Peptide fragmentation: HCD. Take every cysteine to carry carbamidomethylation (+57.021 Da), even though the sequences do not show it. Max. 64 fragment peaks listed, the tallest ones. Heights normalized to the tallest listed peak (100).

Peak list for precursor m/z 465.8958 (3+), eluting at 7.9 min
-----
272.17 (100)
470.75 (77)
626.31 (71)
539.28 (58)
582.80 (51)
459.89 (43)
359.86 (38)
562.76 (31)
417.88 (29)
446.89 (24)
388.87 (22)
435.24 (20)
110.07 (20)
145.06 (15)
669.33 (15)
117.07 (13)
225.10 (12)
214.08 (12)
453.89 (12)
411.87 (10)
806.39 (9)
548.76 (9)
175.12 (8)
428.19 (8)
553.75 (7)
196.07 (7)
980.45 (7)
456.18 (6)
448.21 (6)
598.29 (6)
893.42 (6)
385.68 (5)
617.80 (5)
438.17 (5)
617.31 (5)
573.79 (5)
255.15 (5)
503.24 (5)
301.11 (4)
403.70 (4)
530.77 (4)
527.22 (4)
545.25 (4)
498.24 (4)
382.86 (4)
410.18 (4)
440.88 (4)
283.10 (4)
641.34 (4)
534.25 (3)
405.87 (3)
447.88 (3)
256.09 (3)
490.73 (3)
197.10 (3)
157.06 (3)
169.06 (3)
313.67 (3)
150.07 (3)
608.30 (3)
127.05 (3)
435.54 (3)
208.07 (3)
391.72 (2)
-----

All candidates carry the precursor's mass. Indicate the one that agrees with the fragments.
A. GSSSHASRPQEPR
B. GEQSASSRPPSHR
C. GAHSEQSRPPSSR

A
Matched b and y fragment ions: 14 for A, 1 for B and 1 for C.

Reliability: 99%
Assigned peaks: y2 272.17, y8^2+ 470.75, y9^2+ 539.28, y10^2+ 582.80, prec-H2O^3+ 459.89, b11^2+ 562.76, y11^3+ 417.88, y12^3+ 446.89, y10^3+ 388.87, y7^2+ 435.24, immonium H 110.07, b2 145.06, a2 117.07, internal-SH 225.10, b3-H2O 214.08, y1 175.12, a5 428.19, b11-H2O^2+ 553.75, b5 456.18, b8^2+ 385.68, y11-NH3^2+ 617.80, b5-H2O 438.17, y11-H2O^2+ 617.31, y10-H2O^2+ 573.79, y2-NH3 255.15, b4-H2O 301.11, y9-NH3^2+ 530.77, b6 527.22, b10^2+ 498.24, internal-SH-CO 197.10, y5^2+ 313.67, b2-H2O 127.05, y6^2+ 391.72